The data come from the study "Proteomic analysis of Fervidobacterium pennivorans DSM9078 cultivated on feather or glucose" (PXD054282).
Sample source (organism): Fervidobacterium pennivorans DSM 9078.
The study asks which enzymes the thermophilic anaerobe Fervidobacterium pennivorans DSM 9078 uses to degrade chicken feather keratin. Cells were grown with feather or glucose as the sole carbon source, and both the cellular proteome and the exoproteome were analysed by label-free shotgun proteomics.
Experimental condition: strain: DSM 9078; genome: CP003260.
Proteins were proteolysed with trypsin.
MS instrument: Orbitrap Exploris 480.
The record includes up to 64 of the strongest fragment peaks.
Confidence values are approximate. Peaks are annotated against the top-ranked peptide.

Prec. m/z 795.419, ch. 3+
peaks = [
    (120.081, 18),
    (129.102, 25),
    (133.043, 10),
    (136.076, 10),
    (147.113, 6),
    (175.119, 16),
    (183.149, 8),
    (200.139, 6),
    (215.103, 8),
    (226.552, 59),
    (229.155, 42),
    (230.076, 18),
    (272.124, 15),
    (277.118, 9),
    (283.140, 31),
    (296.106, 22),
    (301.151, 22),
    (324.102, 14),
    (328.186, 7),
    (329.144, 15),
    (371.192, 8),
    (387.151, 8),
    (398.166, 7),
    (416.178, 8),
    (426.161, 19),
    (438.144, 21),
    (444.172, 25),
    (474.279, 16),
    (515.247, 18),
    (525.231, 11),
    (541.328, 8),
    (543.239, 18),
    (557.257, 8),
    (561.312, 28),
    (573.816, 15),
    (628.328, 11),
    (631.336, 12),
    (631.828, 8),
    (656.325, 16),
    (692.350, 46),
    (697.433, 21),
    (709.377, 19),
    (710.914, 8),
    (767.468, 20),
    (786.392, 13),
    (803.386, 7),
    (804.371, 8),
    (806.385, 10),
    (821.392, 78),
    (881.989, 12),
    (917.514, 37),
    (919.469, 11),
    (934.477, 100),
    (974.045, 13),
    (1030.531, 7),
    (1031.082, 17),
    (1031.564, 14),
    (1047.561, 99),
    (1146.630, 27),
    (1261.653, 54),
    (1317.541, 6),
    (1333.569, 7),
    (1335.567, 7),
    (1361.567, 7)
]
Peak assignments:
133.043: a(1)
136.076: immonium Y
175.119: y(1)
296.106: a(2)
324.102: b(2)
438.144: b(3)
541.328: y(9)(2+)
697.433: y(6)
710.914: y(12)(2+)
767.468: y(13)(2+)
881.989: y(15)(2+)
917.514: y(16)(2+)
974.045: y(17)(2+)
1031.082: y(18)(2+)
Likeliest peptide: C[+57.0215]YNIANDLPIEIRDPNVVLR (high)
PTMs: carbamidomethylation on C1
Chemical formula: C104H170N30O32S
Theoretical neutral mass: 2383.2318 Da
Explained intensity: 18%
Bonds covered: 9 of 19
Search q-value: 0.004
Protein's organism: Fervidobacterium pennivorans
Neutral mass: 2383.235 Da
Residues the ladder does not order: C1-Y2, N6-D7, P9-E11, I12-D14, P15-L19